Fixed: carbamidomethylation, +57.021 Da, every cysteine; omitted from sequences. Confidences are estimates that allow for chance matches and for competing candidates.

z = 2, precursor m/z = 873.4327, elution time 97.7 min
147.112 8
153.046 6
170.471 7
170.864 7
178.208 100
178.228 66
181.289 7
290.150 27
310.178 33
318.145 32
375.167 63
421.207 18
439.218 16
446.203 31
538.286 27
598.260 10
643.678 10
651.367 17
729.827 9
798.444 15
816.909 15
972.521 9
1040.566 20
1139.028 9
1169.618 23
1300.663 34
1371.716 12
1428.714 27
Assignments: 147.11 = y(1) +K, 310.18 = y(2) +Y, 439.22 = y(3) +E, 538.29 = y(4) +V, 651.37 = y(5) +L, 798.44 = y(6) +F, 1040.57 = y(7) +K(gg), 1169.62 = y(8) +E, 1300.66 = y(9) +M, 1371.72 = y(10) +A, 1428.71 = y(11) +G, 816.91 = y(13)^2 +GF, 318.15 = b(3) +(ac)-AGF, 375.17 = b(4) +G, 446.20 = b(5) +A, 421.21 = y(3)-H2O, 290.15 = a(3)
Sequence: (ac)-AGFGAMEK(gg)FLVEYK (confident)
Modifications: acetylation on the N-terminus and a diglycine remnant of ubiquitin on K8 | Monoisotopic mass: 1744.8494 Da | Bond coverage: 12 of 13 | Protein match: Histone acetyltransferase type B catalytic subunit (HAT1, O14929) | Location: 2-15 | Organism: Homo sapiens | Precursor neutral mass: 1744.851 Da | Order taken from the database: G2-F3

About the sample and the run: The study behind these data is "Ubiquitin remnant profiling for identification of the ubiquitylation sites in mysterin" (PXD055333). The sample material stems from Homo sapiens. Experimental condition: strain: HEK293T; material: cells; genotype: mysterin RZ finger mutant (H4509A) overexpression; extract: K-ε-GG ubiquitin remnant peptide enrichment. Protease used: trypsin. The instrument was Orbitrap Fusion Lumos, and the fragmentation method was HCD.